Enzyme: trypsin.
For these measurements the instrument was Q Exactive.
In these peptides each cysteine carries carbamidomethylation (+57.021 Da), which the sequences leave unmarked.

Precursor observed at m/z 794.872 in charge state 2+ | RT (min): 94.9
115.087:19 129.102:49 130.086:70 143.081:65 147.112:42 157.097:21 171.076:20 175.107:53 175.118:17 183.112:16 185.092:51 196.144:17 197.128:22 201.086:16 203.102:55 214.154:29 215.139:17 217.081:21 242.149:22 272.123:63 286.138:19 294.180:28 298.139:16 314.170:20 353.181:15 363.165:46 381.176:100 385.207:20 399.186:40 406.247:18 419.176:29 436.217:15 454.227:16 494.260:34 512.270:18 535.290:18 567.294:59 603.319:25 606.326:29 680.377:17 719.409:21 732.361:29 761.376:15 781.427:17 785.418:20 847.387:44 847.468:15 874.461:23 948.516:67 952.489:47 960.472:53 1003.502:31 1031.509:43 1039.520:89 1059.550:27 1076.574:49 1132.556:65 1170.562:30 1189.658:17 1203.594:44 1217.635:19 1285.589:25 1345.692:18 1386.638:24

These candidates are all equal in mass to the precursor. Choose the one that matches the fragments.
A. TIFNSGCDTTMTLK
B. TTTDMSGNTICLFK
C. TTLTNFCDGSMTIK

(B)
The b and y ion matches total 2 for A, 12 for B and 3 for C.

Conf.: 99%
Fragment assignments:
| m/z | ion |
|---|---|
| 1039.520 | y9 |
| 130.086 | y1-17 |
| 567.294 | y4 |
| 203.102 | b2 |
| 175.107 | a2 |
| 185.092 | b2-18 |
| 129.102 | y1-18 |
| 952.489 | y8 |
| 147.112 | y1 |
| 1170.562 | y10 |
| 419.176 | b4 |
| 294.180 | y2 |
| 1285.589 | y11 |
| 1386.638 | y12 |
| 286.138 | b3-18 |
| 680.377 | y5 |
| 781.427 | y6 |
Another precursor seems to contribute: QIQTLEIELESQR/2 at m/z 793.92, with y1 175.118, b2 242.149, y6 761.376, y7 874.461, y8 1003.502, y10 1217.635, y11 1345.692